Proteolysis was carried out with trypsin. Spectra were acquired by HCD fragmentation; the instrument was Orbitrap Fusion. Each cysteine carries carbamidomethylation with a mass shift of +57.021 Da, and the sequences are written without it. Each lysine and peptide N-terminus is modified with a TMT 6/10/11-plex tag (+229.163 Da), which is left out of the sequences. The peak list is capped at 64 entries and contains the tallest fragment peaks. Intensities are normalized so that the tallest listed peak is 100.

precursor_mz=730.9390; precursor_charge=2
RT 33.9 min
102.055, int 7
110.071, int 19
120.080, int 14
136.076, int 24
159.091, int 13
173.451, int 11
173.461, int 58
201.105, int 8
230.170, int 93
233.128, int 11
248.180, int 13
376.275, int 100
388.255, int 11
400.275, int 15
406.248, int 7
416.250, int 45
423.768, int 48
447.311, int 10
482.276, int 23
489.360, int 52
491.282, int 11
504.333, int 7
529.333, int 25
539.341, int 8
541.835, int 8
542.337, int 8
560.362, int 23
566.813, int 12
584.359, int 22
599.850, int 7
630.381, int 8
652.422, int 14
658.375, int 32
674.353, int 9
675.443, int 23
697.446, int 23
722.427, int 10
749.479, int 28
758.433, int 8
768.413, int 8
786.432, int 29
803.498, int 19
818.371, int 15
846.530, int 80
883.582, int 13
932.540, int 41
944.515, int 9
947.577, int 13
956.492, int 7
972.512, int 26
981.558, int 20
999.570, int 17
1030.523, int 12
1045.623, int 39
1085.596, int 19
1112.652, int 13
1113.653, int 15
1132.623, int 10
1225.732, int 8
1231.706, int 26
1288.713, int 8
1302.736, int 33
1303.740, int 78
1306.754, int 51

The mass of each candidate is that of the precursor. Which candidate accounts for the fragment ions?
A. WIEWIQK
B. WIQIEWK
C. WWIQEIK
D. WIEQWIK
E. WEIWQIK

WIEQWIK, listed as D.

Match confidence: very strong, 99%
Matched peaks: Imm-E 102.055 | Imm-W 159.091 | intact tag 230.170 | y1 376.275 | a1 388.255 | b1 416.250 | y2 489.360 | b2 529.333 | a3 630.381 | b3 658.375 | y3 675.443 | p-17^2+ 722.427 | b4 786.432 | y4 803.498 | y5 932.540 | a5 944.515 | b5 972.512 | y6 1045.623 | b6 1085.596